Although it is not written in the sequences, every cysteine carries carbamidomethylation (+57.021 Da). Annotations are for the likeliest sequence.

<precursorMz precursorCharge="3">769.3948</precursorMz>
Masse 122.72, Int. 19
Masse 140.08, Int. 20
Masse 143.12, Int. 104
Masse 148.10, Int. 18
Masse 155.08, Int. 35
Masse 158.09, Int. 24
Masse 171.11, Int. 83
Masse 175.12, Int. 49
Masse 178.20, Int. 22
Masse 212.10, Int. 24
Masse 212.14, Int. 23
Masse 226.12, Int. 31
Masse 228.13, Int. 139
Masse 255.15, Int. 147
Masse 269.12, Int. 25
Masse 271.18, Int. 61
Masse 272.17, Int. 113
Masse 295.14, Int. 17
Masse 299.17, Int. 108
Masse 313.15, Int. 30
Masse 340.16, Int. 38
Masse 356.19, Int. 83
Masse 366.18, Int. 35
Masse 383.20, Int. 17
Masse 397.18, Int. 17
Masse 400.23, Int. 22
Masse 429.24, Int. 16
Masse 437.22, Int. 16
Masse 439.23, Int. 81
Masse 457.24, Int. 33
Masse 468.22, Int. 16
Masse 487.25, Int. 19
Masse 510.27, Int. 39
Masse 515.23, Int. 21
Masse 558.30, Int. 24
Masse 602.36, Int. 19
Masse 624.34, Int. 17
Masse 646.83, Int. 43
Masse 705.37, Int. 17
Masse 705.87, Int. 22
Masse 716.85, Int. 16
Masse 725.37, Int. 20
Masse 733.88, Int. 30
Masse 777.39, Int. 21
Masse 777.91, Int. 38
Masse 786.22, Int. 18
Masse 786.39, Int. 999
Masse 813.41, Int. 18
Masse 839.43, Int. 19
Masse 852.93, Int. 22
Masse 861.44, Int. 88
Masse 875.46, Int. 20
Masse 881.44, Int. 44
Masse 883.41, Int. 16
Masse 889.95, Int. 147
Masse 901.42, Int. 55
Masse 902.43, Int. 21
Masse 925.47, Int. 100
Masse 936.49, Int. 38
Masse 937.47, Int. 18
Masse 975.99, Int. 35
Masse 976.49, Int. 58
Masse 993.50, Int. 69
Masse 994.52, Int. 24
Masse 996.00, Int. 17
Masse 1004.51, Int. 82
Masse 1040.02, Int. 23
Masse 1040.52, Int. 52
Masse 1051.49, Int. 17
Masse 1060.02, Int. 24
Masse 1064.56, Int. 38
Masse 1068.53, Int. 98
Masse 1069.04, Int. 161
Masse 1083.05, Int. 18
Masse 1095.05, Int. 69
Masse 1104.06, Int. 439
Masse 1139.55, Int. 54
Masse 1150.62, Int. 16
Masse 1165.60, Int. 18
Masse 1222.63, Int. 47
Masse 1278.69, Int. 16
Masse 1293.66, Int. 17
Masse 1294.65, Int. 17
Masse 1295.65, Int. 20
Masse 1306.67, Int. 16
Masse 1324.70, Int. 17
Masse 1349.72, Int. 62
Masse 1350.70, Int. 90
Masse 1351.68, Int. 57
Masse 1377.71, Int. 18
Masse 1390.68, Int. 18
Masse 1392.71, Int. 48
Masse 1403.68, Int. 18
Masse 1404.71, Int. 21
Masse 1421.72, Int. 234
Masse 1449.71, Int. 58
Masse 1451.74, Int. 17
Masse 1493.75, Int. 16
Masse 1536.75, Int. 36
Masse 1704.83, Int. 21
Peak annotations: {"175.12": "y_1", "272.17": "y_2", "400.23": "y_3", "487.25": "y_4", "558.30": "y_5", "786.39": "y_7", "901.42": "y_8", "705.37": "y_13++", "733.88": "y_14++", "777.39": "y_15++", "861.44": "y_17++", "889.95": "y_18++", "925.47": "y_19++", "975.99": "y_20++", "1004.51": "y_21++", "1040.02": "y_22++", "1068.53": "y_23++", "1104.06": "y_24++", "171.11": "b_2", "228.13": "b_3", "299.17": "b_4", "356.19": "b_5", "457.24": "b_6", "158.09": "y_1-NH3", "255.15": "y_2-NH3", "383.20": "y_3-NH3", "883.41": "y_8-H2O", "1139.55": "y_10-NH3", "1295.65": "y_12-NH3", "1392.71": "y_13-NH3", "1449.71": "y_14-NH3", "725.37": "y_14-NH3++", "1536.75": "y_15-NH3", "1704.83": "y_17-NH3", "852.93": "y_17-NH3++", "881.44": "y_18-NH3++", "996.00": "y_21-NH3++", "1060.02": "y_23-NH3++", "1095.05": "y_24-H2O++", "439.23": "b_6-H2O", "510.27": "b_7-H2O", "976.49": "b_13-H2O", "143.12": "a_2", "271.18": "a_4", "429.24": "a_6", "155.08": "internal GP", "212.10": "internal GPG", "226.12": "internal QP", "295.14": "internal SQP-H2O", "313.15": "internal SQP", "515.23": "internal PMASQ", "624.34": "internal PGVVRD", "705.87": "y_13++ iso1", "1040.52": "y_22++ iso1", "1069.04": "y_23++ iso1"}
Likeliest peptide: (me2)-AAGAGTAGPASGPGVVRDPMASQPR 90%
Modified residues: dimethylation on the N-terminus
Calculated monoisotopic mass: 2305.1597 Da
Matched intensity: 75%
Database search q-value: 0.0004
From protein: Telomeric repeat-binding factor 2 (Terf2, O35144)
Protein positions: 2-26
Taxon: Mus musculus
Precursor neutral mass: 2305.163 Da

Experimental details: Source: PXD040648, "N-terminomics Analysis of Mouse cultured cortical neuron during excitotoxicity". Derived from Mus musculus. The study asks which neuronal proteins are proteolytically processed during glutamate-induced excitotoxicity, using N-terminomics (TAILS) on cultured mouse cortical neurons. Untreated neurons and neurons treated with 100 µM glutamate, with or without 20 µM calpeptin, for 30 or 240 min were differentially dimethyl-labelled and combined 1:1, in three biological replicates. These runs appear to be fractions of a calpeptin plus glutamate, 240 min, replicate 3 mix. The sample: strain: C57BL/6; material: primary cortical neurons (embryonic, 7 days in vitro); medium: neurobasal medium with B27; extract: N-terminal peptide enrichment (TAILS); fraction: fraction 2. The digest was prepared with trypsin. MS2 spectra: HCD, acquired on LTQ Orbitrap.